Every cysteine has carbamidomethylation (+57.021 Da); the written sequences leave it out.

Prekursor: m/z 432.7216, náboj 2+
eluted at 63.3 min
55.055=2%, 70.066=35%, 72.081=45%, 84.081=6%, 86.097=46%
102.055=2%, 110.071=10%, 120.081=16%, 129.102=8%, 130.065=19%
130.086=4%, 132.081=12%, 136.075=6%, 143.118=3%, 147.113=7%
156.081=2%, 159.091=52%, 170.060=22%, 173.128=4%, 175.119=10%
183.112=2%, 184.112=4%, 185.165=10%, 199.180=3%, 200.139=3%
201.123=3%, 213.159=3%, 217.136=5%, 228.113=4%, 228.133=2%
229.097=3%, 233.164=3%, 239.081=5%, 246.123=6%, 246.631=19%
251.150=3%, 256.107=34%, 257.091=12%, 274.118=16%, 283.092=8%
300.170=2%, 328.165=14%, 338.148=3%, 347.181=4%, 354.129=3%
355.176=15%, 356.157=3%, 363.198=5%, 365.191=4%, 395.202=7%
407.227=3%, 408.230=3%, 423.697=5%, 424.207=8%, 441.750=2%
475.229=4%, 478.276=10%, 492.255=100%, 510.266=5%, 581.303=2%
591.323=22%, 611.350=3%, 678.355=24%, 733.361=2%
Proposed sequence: WSVPGYR
Confidence in the match: 0.99
Modified residues: none
Formula: C41H57N11O10
Precursor mass error: -0.4 ppm
Matched intensity: 56%
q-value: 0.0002
Organism: Cryptococcus neoformans
Order not shown by the fragments: G5-Y6
Annotated peaks:
y1 +R 175.119
y3 +GY 395.202
y4 +P 492.255
y4++ 246.631
y5 +V 591.323
y6 +S 678.355
b2 +WS 274.118
y4-NH3 475.229
b2-H2O 256.107
b3-H2O 355.176
a2 246.123
prec-NH3++ 424.207
P immonium 70.066
V immonium 72.081
Y immonium 136.075
W immonium 159.091

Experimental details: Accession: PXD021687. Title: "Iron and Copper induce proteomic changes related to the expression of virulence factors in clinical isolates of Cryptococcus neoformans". Sample: Cryptococcus neoformans VNI. Experimental condition: strain: clinical isolate 2807 (VNI); material: cytoplasmic protein extract of yeast cells; medium: minimal medium. Digestion protease: trypsin. Recorded on Q Exactive HF.